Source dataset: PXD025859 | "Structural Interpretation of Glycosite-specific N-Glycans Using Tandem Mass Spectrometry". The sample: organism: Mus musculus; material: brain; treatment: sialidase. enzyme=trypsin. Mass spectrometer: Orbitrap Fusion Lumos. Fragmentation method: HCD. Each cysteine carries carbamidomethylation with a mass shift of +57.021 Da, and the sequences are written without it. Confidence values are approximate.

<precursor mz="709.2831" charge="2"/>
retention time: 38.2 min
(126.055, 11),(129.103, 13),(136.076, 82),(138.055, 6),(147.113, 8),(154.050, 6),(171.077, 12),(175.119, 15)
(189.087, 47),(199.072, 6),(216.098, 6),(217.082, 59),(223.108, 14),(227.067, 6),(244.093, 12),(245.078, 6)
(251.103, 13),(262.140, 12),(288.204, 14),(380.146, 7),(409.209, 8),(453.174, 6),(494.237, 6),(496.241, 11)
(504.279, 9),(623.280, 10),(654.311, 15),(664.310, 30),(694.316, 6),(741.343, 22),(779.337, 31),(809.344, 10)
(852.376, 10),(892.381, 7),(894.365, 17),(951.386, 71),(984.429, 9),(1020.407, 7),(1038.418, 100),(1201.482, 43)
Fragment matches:
175.119 → y1+ +R
288.204 → y2+ +L
504.279 → y4+ +SE
664.310 → y5+ +C
779.337 → y6+ +D
894.365 → y7+ +D
951.386 → y8+ +G
1038.418 → y9+ +S
1201.482 → y10+ +Y
217.082 → b2+ +SE
380.146 → b3+ +Y
1020.407 → y9-H2O+
199.072 → b2-H2O+
189.087 → a2+
223.108 → int YS-CO
251.103 → int YS
136.076 → immonium Y
Leading candidate: SEYSGDDCSELR 99%
PTMs: only the fixed ones
Chemical formula: C55H84N16O26S
Theoretical neutral mass: 1416.5463 Da
Mass error: +3.7 ppm
Matched intensity: 72%
Observed mass: 1416.552 Da
Order not shown by the fragments: S1-E2, S9-E10